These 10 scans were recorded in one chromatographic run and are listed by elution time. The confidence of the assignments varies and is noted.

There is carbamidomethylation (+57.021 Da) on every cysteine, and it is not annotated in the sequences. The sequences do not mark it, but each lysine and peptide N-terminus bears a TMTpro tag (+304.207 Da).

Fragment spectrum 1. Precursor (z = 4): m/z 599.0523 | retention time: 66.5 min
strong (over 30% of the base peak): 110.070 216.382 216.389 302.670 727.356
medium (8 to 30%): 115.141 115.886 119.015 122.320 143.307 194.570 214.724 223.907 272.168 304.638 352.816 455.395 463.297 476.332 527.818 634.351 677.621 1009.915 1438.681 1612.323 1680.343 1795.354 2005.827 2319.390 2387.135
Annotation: 272.168 y2; 727.356 y6; 463.297 b3^2; 527.818 b4^2; 634.351 b7-98^2; 110.070 imm(H)
Assignment: KTSEGSS(+79.97)TTVGFHNPR 0.35; else KTSEGS(+79.97)STTVGFHNPR 0.25; else KTSEGSST(+79.97)TVGFHNPR 0.15; else KTSEGSSTT(+79.97)VGFHNPR 0.10; else something unlisted 0.15
Measured neutral mass: 2392.180 Da

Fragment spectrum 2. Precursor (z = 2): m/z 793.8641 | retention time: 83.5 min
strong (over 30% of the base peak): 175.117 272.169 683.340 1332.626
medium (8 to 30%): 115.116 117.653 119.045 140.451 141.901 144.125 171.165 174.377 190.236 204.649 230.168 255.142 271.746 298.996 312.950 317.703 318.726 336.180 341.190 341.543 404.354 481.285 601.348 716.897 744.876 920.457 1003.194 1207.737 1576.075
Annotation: 175.117 y1; 272.169 y2; 920.457 b6; 255.142 y2-17; 341.190 y3-98; 683.340 y6-98; 744.876 parent-98^2
Assignment: GESLDNLDS(+79.97)PR 0.99
Measured neutral mass: 1585.714 Da

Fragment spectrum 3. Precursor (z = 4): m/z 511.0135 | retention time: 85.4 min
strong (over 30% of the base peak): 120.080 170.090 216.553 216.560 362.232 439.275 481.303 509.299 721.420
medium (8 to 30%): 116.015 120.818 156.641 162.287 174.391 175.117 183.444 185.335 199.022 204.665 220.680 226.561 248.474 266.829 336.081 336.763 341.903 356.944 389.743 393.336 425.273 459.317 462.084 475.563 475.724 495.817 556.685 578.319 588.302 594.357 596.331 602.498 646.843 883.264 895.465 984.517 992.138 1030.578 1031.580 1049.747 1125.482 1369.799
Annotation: 175.117 y1; 389.743 y5^2; 439.275 y6^2; 495.817 y7^2; 362.232 b1; 509.299 b2; 596.331 b3; 594.357 y10-98^2; 578.319 b3-18; 481.303 a2; 120.080 imm(F)
Assignment: GFSCGS(+79.97)AIVGGGKR 0.98
Measured neutral mass: 2040.025 Da

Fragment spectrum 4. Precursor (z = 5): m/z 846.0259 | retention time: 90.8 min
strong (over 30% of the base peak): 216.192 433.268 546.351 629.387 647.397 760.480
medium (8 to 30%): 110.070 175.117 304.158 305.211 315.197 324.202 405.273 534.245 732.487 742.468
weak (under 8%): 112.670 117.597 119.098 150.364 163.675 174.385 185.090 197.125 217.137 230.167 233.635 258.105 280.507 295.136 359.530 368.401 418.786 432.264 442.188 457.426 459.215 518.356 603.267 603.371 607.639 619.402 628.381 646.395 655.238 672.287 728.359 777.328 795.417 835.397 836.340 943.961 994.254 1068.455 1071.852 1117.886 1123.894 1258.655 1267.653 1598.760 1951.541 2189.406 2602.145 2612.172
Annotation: 175.117 y1; 304.158 y2; 534.245 y4; 433.268 b1; 546.351 b2; 647.397 b3; 760.480 b4; 603.267 y5-98; 777.328 y7-98; 1068.455 y9-98; 629.387 b3-18; 742.468 b4-18; 405.273 a1; 518.356 a2; 619.402 a3; 732.487 a4; 185.090 internal-PS; 258.105 internal-QE; 442.188 internal-PSQE; 110.070 imm(H); 305.211 tag ion
Assignment: QITIPSQEQEHSQKANKISYQSSS(+79.97)TEER 0.75; else QITIPSQEQEHSQKANKISYQSS(+79.97)STEER 0.05; else QITIPSQEQEHSQKANKISYQS(+79.97)SSTEER 0.05
Measured neutral mass: 4225.093 Da

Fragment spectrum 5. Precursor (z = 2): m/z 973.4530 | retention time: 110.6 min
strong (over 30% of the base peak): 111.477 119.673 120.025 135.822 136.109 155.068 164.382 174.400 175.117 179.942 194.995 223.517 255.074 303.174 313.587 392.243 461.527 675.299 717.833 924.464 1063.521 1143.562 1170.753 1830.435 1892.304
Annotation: 175.117 y1; 303.174 y3; 675.299 y6; 392.243 b1; 924.464 parent-98^2
Assignment: SLGLS(+79.97)LSGGDQEDAGR 0.65; else SLGLSLS(+79.97)GGDQEDAGR 0.20; else something unlisted 0.15
Measured neutral mass: 1944.891 Da

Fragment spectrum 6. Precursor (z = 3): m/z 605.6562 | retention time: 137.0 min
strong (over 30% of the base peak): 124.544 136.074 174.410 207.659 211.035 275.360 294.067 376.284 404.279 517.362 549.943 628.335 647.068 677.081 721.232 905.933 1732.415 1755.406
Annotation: 628.335 y5; 404.279 b1; 517.362 b2; 376.284 a1; 136.074 imm(Y)
Assignment: VIVS(+79.97)LQYPQDLR 0.50; else VIVSLQY(+79.97)PQDLR 0.40
Measured neutral mass: 1813.947 Da

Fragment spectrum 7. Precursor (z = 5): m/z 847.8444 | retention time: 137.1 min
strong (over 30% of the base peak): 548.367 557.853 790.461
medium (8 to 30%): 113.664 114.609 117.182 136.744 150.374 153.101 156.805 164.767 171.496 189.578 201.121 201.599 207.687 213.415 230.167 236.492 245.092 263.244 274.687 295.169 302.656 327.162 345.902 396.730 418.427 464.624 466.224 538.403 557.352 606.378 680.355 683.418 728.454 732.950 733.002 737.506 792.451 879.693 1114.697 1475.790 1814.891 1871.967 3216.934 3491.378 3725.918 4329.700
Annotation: 548.367 y2; 274.687 y2^2; 792.451 y4; 396.730 y4^2; 737.506 b1; 1114.697 b4; 557.853 b4^2; 606.378 b5^2; 683.418 b7^2; 732.950 b8^2; 790.461 b9^2; 728.454 y4-64; 327.162 internal-PTQ; 466.224 internal-PPGVD
Assignment: KYTLPPGVDPTQVSSSLS(+79.97)PEGTLTVEAPM(+15.99)PK 0.40; else KYTLPPGVDPTQVSSSLSPEGTLT(+79.97)VEAPM(+15.99)PK 0.10; else KYTLPPGVDPTQVS(+79.97)SSLSPEGTLTVEAPM(+15.99)PK 0.10; else KYTLPPGVDPTQVSS(+79.97)SLSPEGTLTVEAPM(+15.99)PK 0.10; else something unlisted 0.30
Measured neutral mass: 4234.186 Da

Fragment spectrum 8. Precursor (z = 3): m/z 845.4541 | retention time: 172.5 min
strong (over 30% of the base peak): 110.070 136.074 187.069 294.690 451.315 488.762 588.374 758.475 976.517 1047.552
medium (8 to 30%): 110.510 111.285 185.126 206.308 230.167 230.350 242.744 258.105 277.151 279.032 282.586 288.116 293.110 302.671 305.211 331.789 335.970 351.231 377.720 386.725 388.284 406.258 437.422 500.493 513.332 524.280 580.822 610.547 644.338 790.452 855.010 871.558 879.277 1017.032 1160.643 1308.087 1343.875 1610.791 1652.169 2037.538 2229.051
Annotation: 451.315 y1; 588.374 y2; 294.690 y2^2; 351.231 y3^2; 758.475 y4; 871.558 y5; 406.258 b1; 790.452 b5-98; 976.517 b7-98; 1047.552 b8-98; 1160.643 b9-98; 185.126 internal-AL; 187.069 internal-GE; 258.105 internal-GEA; 277.151 internal-LY; 288.116 internal-TGE; 293.110 internal-YE; 110.070 imm(H); 136.074 imm(Y); 305.211 tag ion
Assignment: TLS(+79.97)TTGEALYEILGLHK 0.50; else TLST(+79.97)TGEALYEILGLHK 0.30; else TLSTT(+79.97)GEALYEILGLHK 0.15
Measured neutral mass: 2533.340 Da

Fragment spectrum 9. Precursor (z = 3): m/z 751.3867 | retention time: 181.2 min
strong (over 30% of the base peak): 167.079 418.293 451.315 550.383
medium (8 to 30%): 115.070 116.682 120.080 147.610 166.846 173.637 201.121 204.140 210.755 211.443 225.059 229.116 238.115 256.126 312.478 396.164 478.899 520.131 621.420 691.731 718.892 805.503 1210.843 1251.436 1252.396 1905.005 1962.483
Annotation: 451.315 y1; 550.383 y2; 621.420 y3; 805.503 y5; 418.293 b1; 238.115 internal-PSA-18; 256.126 internal-PSA; 120.080 imm(F)
Assignment: LSS(+79.97)GFDDIDLPSAVK 0.65; else LS(+79.97)SGFDDIDLPSAVK 0.25
Measured neutral mass: 2251.138 Da

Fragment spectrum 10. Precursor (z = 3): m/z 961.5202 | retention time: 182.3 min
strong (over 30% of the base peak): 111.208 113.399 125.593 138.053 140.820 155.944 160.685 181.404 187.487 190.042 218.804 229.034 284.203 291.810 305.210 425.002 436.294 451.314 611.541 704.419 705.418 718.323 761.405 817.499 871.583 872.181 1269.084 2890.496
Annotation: 451.314 y1; 871.583 y5; 436.294 y5^2; 704.419 b4; 817.499 b5; 305.210 tag ion
Assignment: LQTGIPVT(+79.97)TSGENLTDPPLLK 0.25; else LQTGIPVTTSGENLT(+79.97)DPPLLK 0.15; else LQTGIPVTTS(+79.97)GENLTDPPLLK 0.10; else LQTGIPVTT(+79.97)SGENLTDPPLLK 0.10; else something unlisted 0.40
Measured neutral mass: 2881.539 Da

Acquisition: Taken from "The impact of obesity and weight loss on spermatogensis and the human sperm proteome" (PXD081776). Sample from Homo sapiens. Obese participants were followed before and 3 and 6 months after bariatric surgery, and compared with normal-weight controls. Sperm and seminal fluid proteomes and phosphoproteomes were measured with TMT labelling. Digestion was done with trypsin. Instrument used: Q Exactive. Fragmentation used: HCD.